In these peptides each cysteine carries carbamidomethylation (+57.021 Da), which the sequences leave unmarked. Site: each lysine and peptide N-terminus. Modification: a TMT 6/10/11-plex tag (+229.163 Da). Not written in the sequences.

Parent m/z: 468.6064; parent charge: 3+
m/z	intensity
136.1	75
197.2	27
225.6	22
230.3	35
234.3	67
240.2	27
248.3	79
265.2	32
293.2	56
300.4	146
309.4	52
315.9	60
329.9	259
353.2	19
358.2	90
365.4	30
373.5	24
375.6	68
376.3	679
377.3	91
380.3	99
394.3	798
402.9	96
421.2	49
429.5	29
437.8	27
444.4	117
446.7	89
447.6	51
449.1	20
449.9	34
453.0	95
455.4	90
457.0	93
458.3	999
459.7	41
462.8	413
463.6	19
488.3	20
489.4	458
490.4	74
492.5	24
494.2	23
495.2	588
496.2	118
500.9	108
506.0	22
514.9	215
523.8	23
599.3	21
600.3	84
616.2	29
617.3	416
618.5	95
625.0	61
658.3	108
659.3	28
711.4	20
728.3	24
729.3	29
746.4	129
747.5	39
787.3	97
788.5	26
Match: QHYEQIK (99%)
Theoretical neutral mass: 1402.7974 Da; Error: -0.1 ppm; Share of listed intensity explained: 75%; Bond coverage: 6 of 6; Taxon: Paratrimastix pyriformis; Order not shown by the fragments: none
Identified fragments:
136.1	75	imm. Y
197.2	27	?
225.6	22	?
230.3	35	?
234.3	67	?
240.2	27	?
248.3	79	?
265.2	32	?
293.2	56	?
300.4	146	?
309.4	52	?
315.9	60	?
329.9	259	b3(2+)
353.2	19	?
358.2	90	b1 or y1-18
365.4	30	?
373.5	24	?
375.6	68	?
376.3	679	y1
377.3	91	y1 isotope
380.3	99	?
394.3	798	b4(2+)
402.9	96	?
421.2	49	?
429.5	29	?
437.8	27	?
444.4	117	?
446.7	89	?
447.6	51	?
449.1	20	?
449.9	34	?
453.0	95	?
455.4	90	y5(2+)
457.0	93	?
458.3	999	b5(2+)
459.7	41	?
462.8	413	prec-18(3+)
463.6	19	?
488.3	20	?
489.4	458	y2
490.4	74	y2 isotope
492.5	24	?
494.2	23	?
495.2	588	b2
496.2	118	b2 isotope
500.9	108	?
506.0	22	?
514.9	215	b6(2+) or y6-18(2+)
523.8	23	y6(2+)
599.3	21	y3-18
600.3	84	y3-17
616.2	29	?
617.3	416	y3
618.5	95	y3 isotope
625.0	61	?
658.3	108	b3
659.3	28	b3 isotope
711.4	20	?
728.3	24	?
729.3	29	?
746.4	129	y4
747.5	39	y4 isotope
787.3	97	b4
788.5	26	b4 isotope

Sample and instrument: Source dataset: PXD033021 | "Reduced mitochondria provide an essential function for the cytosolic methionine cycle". The sample material stems from Paratrimastix pyriformis. The protease here was trypsin. The peptide ions were fragmented by CID; the mass spectrometer was Orbitrap Fusion. MS2 resolution: low (0.5 m/z tolerance).